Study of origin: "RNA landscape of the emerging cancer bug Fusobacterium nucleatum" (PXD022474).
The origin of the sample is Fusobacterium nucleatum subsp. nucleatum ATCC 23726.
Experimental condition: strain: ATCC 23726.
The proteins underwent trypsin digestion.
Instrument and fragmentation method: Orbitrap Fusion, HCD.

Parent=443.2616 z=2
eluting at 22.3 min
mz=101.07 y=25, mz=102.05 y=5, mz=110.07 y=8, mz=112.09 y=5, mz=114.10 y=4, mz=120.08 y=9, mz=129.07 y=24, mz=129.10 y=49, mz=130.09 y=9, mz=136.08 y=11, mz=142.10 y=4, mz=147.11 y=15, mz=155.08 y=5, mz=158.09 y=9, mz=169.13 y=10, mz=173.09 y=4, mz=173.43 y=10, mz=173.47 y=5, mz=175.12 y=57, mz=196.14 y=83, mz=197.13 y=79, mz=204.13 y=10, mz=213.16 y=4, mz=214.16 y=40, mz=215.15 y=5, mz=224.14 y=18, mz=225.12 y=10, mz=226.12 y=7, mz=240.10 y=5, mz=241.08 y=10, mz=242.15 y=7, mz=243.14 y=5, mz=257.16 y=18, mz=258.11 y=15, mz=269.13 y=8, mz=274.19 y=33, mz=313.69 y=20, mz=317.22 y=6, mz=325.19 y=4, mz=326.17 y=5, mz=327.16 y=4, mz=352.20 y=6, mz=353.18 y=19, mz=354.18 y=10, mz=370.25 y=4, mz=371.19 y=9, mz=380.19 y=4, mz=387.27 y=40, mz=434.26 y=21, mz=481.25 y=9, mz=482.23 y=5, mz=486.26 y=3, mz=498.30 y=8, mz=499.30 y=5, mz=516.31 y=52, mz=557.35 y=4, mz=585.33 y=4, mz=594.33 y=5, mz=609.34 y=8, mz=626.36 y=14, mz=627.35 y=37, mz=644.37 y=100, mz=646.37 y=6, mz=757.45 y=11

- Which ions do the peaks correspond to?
    175.12 y1 +R
  274.19 y2 +V
  387.27 y3 +I
  516.31 y4 +E
  644.37 y5 +Q
  757.45 y6 +I
  242.15 b2 +QI
  158.09 y1-NH3
  257.16 y2-NH3
  498.30 y4-H2O
  626.36 y5-H2O
  627.35 y5-NH3
  313.69 y5-H2O++
  224.14 b2-H2O
  225.12 b2-NH3
  352.20 b3-H2O
  353.18 b3-NH3
  481.25 b4-H2O
  594.33 b5-H2O
  101.07 a1
  214.16 a2
  434.26 p-H2O++
  213.16 internal-IV
  240.10 internal-QE-H2O
  243.14 internal-EI
  258.11 internal-QE
  371.19 internal-IQE
  102.05 imm. E
  112.09 imm. R-NH3

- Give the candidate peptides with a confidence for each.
    QIQEIVR	almost certain, 99%

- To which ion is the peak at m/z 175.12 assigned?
  The ion y1 accounts for m/z 175.12: the last residue (R), charge 1+.